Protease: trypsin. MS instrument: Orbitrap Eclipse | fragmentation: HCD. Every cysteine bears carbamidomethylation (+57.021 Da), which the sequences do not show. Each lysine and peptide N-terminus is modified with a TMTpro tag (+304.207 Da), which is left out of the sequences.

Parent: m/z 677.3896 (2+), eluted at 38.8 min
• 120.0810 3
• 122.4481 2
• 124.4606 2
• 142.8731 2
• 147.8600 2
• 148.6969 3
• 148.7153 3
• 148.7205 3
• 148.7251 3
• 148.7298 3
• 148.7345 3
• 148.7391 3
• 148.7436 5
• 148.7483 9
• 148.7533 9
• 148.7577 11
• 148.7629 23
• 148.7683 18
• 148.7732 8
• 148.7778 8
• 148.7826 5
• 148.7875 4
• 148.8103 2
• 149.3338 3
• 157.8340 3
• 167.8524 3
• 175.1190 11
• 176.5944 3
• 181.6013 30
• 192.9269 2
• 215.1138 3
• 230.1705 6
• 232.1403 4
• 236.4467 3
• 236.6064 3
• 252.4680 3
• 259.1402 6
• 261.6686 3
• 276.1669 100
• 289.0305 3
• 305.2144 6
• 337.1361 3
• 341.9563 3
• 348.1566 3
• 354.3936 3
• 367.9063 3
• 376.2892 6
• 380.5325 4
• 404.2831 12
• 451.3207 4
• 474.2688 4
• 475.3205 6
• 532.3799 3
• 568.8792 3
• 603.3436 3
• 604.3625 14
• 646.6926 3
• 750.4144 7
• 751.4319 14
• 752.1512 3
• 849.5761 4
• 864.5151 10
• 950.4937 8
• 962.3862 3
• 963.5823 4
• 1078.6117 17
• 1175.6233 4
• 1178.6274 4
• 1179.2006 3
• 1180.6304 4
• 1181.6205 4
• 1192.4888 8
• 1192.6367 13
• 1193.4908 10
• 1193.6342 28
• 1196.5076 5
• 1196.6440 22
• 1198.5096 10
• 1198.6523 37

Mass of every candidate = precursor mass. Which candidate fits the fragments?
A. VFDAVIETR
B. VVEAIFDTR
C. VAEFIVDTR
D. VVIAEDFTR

Candidate C.

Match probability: 0.99
Ions assigned: 120.0810 imm(F), 175.1190 y1, 259.1402 y2-NH3, 276.1669 y2, 305.2144 intact tag, 348.1566 internal AEF, 376.2892 a1, 404.2831 b1, 475.3205 b2, 603.3436 y5, 604.3625 b3, 750.4144 y6, 751.4319 b4, 864.5151 b5, 950.4937 y8, 963.5823 b6, 1078.6117 b7